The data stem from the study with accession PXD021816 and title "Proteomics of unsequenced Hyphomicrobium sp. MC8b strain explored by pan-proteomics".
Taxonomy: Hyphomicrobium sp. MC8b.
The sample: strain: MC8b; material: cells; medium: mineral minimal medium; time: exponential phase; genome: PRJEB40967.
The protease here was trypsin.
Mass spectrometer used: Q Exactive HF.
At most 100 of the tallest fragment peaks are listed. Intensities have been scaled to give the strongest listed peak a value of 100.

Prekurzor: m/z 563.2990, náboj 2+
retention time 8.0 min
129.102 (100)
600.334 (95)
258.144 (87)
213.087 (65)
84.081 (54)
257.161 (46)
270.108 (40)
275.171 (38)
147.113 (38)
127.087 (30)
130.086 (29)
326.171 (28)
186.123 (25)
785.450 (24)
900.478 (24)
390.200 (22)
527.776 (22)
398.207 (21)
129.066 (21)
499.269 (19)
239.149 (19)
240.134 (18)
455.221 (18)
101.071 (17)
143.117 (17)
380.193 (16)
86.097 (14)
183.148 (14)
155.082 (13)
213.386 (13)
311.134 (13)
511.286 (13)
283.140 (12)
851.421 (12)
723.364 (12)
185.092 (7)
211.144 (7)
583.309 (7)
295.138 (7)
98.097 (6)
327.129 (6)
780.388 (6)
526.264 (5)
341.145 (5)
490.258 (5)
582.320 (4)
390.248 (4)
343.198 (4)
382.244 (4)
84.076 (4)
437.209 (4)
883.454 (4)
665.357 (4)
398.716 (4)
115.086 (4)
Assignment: AGPDGKPIDQK
Probability: 0.99
Competing matches: none found
Mods: none
Formula: C48H80N14O17
Monoisotopic mass: 1124.5826 Da
Precursor error: +0.8 ppm
Intensity explained: 80%
Bonds covered: 8 of 10
Stretches of unproven order: G5-K6, P7-I8
Fragment annotation:
K-NH3 immonium 84.081
L/I immonium 86.097
a2+ 101.071
internal GP-CO 127.087
b2+ 129.066
y1-H2O+ 129.102
y1-NH3+ 130.086
y1+ 147.113
internal GP 155.082
internal PI-CO 183.148
internal PD-CO 185.092
internal GK 186.123
internal PI 211.144
internal PD 213.087
y2-H2O+ 257.161
y2-NH3+ 258.144
internal GPD 270.108
y2+ 275.171
internal PID 326.171
internal GPDG 327.129
b4+ 341.145
y3+ 390.200
y9++ 499.269
b6+ 526.264
y10++ 527.776
y5-H2O+ 582.320
y5-NH3+ 583.309
y5+ 600.334
y7+ 785.450
b9+ 851.421
y8-NH3+ 883.454
y8+ 900.478